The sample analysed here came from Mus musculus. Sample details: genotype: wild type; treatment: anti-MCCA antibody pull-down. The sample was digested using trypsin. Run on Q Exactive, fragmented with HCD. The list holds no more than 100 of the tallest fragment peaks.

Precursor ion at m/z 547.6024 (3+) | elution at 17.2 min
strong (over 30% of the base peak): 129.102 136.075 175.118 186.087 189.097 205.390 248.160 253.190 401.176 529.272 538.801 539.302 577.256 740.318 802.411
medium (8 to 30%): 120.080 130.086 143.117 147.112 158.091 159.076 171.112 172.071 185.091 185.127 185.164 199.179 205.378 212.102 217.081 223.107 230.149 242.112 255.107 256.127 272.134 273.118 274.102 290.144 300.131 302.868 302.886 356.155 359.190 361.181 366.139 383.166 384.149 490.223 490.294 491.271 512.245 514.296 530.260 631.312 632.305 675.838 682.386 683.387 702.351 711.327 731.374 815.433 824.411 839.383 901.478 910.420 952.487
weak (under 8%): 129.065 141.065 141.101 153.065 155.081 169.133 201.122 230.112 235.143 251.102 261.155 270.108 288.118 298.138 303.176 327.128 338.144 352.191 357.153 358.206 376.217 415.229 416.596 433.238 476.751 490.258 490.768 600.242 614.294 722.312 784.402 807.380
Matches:
#1 KMGVQ(deam)SVAVYSEADR | very likely
Theoretical neutral mass: 1639.7876 Da | Precursor mass error: -1.3 ppm | Matched intensity: 31% | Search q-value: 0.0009 | Source protein: Methylcrotonoyl-CoA carboxylase subunit alpha, mitochondrial (Mccc1, Q99MR8) | Protein positions: 66-80 | Species: Mus musculus | Order not shown by the fragments: K1-S6
Peak assignments: 136.075 is Imm-Y, 158.091 is y(1)-NH3, 175.118 is y(1), 270.108 is internal-SEA-H2O, 272.134 is y(2)-H2O, 273.118 is y(2)-NH3, 288.118 is internal-SEA, 290.144 is y(2), 361.181 is y(3), 490.223 is y(4), 577.256 is y(5), 614.294 is b(6)-H2O, 632.305 is b(6), 722.312 is y(6)-H2O, 731.374 is b(7), 740.318 is y(6), 784.402 is b(8)-H2O, 802.411 is b(8), 839.383 is y(7), 901.478 is b(9), 910.420 is y(8)